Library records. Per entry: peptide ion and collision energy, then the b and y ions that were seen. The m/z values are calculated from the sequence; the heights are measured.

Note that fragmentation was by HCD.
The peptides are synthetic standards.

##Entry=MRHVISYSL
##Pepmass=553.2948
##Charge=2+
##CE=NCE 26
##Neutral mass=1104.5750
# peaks
110.071:20 <immonium H>
132.102:200 <y1>
219.134:920 <y2>
262.642:30 <b4(2+)>
288.149:70 <b2>
319.184:120 <b5(2+)>
362.700:300 <b6(2+)>
382.197:130 <y3>
425.208:110 <b3>
444.231:340 <b7(2+)>
469.229:140 <y4>
487.775:780 <y8(2+)>
524.276:430 <b4>
582.313:50 <y5>
637.360:1000 <b5>
724.392:460 <b6>
818.441:60 <y7>
887.456:770 <b7>
974.488:290 <b8>
//

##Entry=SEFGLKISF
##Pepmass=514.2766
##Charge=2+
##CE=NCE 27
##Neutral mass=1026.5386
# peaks
166.086:290 <y1>
217.082:970 <b2>
253.118:210 <y2>
364.150:70 <b3>
366.202:20 <y3>
406.239:240 <y7(2+)>
421.172:50 <b4>
494.297:180 <y4>
534.256:60 <b5>
607.381:110 <y5>
662.351:30 <b6>
664.403:520 <y6>
775.435:160 <b7>
811.471:1000 <y7>
862.467:140 <b8>
//

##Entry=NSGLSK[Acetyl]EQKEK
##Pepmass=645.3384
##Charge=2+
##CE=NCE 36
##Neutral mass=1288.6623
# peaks
147.113:370 <y1>
202.082:800 <b2>
259.104:740 <b3>
276.155:250 <y2>
404.250:270 <y3>
459.748:110 <y7(2+)>
544.801:140 <y9(2+)>
588.317:410 <y10(2+)>
661.352:330 <y5>
831.457:320 <y6>
918.489:1000 <y7>
1031.573:100 <y8>
1088.595:390 <y9>
//

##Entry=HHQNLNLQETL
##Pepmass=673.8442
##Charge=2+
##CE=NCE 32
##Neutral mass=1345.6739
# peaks
132.102:274 <y1>
233.150:490 <y2>
275.125:373 <b2>
315.659:59 <b5(2+)>
372.680:1000 <b6(2+)>
403.184:137 <b3>
429.222:686 <b7(2+)>
493.252:333 <b8(2+)>
517.227:216 <b4>
557.773:216 <b9(2+)>
608.297:118 <b10(2+)>
630.311:412 <b5>
744.354:882 <b6>
857.438:706 <b7>
985.496:451 <b8>
1114.539:255 <b9>
//

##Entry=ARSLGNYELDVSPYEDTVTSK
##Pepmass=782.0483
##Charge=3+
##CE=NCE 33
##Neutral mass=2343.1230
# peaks
147.113:70 <y1>
228.146:30 <b2>
234.145:80 <y2>
315.178:20 <b3>
335.193:210 <y3>
381.698:80 <b7(2+)>
428.262:70 <b4>
434.261:80 <y4>
446.220:80 <b8(2+)>
471.724:20 <y8(2+)>
485.283:40 <b5>
502.762:40 <b9(2+)>
520.251:330 <y9(2+)>
535.309:160 <y5>
560.275:40 <b10(2+)>
563.767:80 <y10(2+)>
599.326:380 <b6>
650.336:160 <y6>
762.389:320 <b7>
779.378:230 <y7>
891.432:670 <b8>
942.441:240 <y8>
1004.516:110 <b9>
1039.494:620 <y9>
1119.543:1000 <b10>
1126.526:330 <y10>
1218.611:70 <b11>
1225.595:50 <y11>
1305.643:110 <b12>
1340.622:60 <y12>
1453.706:30 <y13>
//

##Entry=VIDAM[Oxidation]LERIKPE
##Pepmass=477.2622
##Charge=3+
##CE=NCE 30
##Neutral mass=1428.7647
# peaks
148.060:20 <y1>
213.160:150 <b2>
245.113:1000 <y2>
328.187:10 <b3>
373.208:50 <y3>
516.281:50 <y8(2+)>
551.800:170 <y9(2+)>
609.313:880 <y10(2+)>
642.393:20 <y5>
665.855:230 <y11(2+)>
771.436:30 <y6>
884.520:50 <y7>
//

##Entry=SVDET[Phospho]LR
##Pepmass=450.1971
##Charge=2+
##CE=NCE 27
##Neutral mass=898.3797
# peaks
175.119:120 <y1>
187.108:310 <b2>
288.203:140 <y2>
302.135:40 <b3>
357.147:20 <y5(2+)>
406.681:20 <y6(2+)>
469.217:10 <y3>
598.260:70 <y4>
713.287:1000 <y5>
812.355:20 <y6>
//

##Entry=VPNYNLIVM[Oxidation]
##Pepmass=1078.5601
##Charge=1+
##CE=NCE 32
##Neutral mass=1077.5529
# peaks
166.053:160 <y1>
197.128:110 <b2>
265.122:370 <y2>
311.171:240 <b3>
378.206:70 <y3>
474.235:270 <b4>
491.290:40 <y4>
588.278:700 <b5>
701.362:1000 <b6>
814.446:390 <b7>
913.514:70 <b8>
979.492:40 <y8>
//